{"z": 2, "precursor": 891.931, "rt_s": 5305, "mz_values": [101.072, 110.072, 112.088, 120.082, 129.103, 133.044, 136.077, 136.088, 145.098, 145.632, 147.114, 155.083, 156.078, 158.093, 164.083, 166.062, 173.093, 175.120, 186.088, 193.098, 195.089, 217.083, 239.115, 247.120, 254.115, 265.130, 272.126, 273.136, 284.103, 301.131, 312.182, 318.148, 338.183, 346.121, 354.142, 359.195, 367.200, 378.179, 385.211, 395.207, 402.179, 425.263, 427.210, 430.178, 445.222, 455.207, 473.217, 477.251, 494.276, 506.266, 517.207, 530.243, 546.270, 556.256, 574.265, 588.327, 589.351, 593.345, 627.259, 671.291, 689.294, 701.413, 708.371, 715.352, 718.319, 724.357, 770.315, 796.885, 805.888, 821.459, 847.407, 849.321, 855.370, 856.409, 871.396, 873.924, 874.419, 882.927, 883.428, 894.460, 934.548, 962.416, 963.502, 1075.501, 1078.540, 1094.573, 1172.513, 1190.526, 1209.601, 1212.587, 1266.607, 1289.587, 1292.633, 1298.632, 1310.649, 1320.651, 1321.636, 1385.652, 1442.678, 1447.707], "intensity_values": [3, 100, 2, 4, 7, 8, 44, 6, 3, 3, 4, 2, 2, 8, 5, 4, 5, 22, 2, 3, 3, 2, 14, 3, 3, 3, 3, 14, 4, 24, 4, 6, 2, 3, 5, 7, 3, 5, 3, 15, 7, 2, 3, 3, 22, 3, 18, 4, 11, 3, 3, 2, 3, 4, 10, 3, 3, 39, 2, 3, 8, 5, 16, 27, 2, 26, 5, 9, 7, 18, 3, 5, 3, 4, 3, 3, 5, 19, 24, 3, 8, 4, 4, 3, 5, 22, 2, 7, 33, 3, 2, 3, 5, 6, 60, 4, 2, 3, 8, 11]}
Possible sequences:
- ATYHTDC(+57.02)IIDVVGYR - 0.99
PTMs: carbamidomethylation on C7
Monoisotopic mass: 1781.8407 Da
Explained intensity: 81%
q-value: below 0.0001
From protein: 2-oxoglutarate dehydrogenase, mitochondrial (KGD1, A0A1D8PJ26)
Protein positions: 477-491
Organism: Candida albicans
Observed mass: 1781.847 Da
Interpreted peaks:
175.120,y1
338.183,y2
395.207,y3
494.276,y4
593.345,y5
708.371,y6
821.459,y7
934.548,y8
1094.573,y9
1209.601,y10
1310.649,y11
1447.707,y12
724.357,y12^2+
805.888,y13^2+
856.409,y14^2+
173.093,b2
473.217,b4
574.265,b5
689.294,b6
849.321,b7
962.416,b8
1075.501,b9
1190.526,b10
1289.587,b11
158.093,y1-NH3
378.179,y3-NH3
477.251,y4-NH3
1292.633,y11-H2O
715.352,y12-H2O^2+
796.885,y13-H2O^2+
847.407,y14-H2O^2+
155.083,b2-H2O
318.148,b3-H2O
455.207,b4-H2O
556.256,b5-H2O
671.291,b6-H2O
1172.513,b10-H2O
145.098,a2
445.222,a4
546.270,a5
882.927,prec-H2O^2+
883.428,prec-NH3^2+
217.083,int(TD)
239.115,int(HT)
273.136,int(YH-CO)
301.131,int(YH)
354.142,int(HTD)
402.179,int(TYH)
517.207,int(YHTD)
110.072,Imm-H
112.088,Imm-R-NH3
133.044,Imm-C(cam)
136.077,Imm-Y

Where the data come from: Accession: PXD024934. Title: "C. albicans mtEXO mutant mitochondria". The analysed material came from Candida albicans. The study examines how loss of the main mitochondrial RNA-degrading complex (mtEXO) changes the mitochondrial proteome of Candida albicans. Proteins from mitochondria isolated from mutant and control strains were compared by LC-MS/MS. Sample conditions: material: isolated mitochondria; extract: FASP trypsin digest. The proteins had been digested by trypsin. Which instrument and fragmentation? LTQ Orbitrap Elite and HCD.